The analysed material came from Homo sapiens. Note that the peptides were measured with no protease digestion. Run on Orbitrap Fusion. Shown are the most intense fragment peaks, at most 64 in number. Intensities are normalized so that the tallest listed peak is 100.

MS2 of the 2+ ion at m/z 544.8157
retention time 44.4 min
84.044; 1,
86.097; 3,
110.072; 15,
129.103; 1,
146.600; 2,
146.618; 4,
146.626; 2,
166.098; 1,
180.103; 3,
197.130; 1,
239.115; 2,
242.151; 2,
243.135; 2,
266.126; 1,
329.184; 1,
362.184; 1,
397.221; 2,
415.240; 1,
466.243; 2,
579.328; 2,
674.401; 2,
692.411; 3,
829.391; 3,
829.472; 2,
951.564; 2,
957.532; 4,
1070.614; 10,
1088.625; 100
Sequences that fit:
1. HTQVLIHQL [confident, 99%]
PTMs: none; Formula: C49H81N15O13; Precursor error: +2.8 ppm; Share of listed intensity explained: 83%; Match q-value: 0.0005; Neutral mass: 1087.617 Da
Identified fragments:
y3: 397.221
y8: 951.564
b2: 239.115
b4: 466.243
b5: 579.328
b6: 692.411
b7: 829.472
b7^2: 415.240
b8: 957.532
y2-H2O: 242.151
y2-NH3: 243.135
b6-H2O: 674.401
precursor: 1088.625
internal-TQV: 329.184
immonium Q-NH3: 84.044
immonium L/I: 86.097
immonium H: 110.072